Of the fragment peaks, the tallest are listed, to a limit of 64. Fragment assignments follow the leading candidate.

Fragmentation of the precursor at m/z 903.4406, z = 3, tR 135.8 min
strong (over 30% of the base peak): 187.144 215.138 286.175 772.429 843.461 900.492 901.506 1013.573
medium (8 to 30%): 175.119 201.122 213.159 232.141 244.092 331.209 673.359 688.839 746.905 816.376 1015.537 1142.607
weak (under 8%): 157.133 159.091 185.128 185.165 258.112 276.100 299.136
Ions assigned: [(175.119, "y1"), (232.141, "y2"), (331.209, "y3"), (673.359, "y6"), (772.429, "y7"), (843.461, "y8"), (900.492, "y9"), (1013.573, "y10"), (1142.607, "y11"), (215.138, "b2"), (286.175, "b3"), (1015.537, "b9"), (187.144, "a2"), (157.133, "internal-LA-28"), (185.128, "internal-LA"), (244.092, "internal-NE"), (276.100, "internal-M[Oxidation]Q")]
Best candidate: TLAITKEEEEM[Oxidation]M[Oxidation]QELGAVNEVVGR - 0.99
Chemical formula: C112H190N30O43S2 | Calculated mass: 2707.3044 Da | Matched intensity: 78% | Bond coverage: 12 of 23 | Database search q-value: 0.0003 | Precursor neutral mass: 2707.300 Da

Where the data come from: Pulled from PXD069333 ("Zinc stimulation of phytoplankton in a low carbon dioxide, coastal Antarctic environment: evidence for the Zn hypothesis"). Proteins were cut into peptides with trypsin. Spectrometer: Orbitrap Fusion.